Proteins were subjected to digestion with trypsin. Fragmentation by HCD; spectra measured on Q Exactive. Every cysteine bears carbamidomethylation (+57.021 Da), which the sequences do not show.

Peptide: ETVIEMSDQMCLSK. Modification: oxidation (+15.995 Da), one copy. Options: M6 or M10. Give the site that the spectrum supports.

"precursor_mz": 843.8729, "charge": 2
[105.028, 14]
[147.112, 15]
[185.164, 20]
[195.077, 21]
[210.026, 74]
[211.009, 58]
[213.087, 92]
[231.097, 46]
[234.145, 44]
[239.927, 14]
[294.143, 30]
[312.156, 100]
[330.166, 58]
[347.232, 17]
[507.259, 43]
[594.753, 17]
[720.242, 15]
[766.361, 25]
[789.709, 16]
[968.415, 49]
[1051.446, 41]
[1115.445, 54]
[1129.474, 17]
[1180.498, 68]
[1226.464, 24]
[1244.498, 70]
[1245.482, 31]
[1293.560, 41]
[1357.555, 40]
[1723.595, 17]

Looking at y6 at 766.361 and y8 at 968.415, the match is with M6, not with M10. Site assignment: M6 (ETVIEM[Oxidation]SDQMCLSK).

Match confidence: 99%
Fragment assignments: {"y1": 147.112, "y2": 234.145, "y3": 347.232, "y4": 507.259, "y6": 766.361, "y8": 968.415, "y9": 1115.445, "y10": 1244.498, "b2": 231.097, "b3": 330.166, "b10": 1180.498, "y10-H2O": 1226.464, "b2-H2O": 213.087, "b3-H2O": 312.156}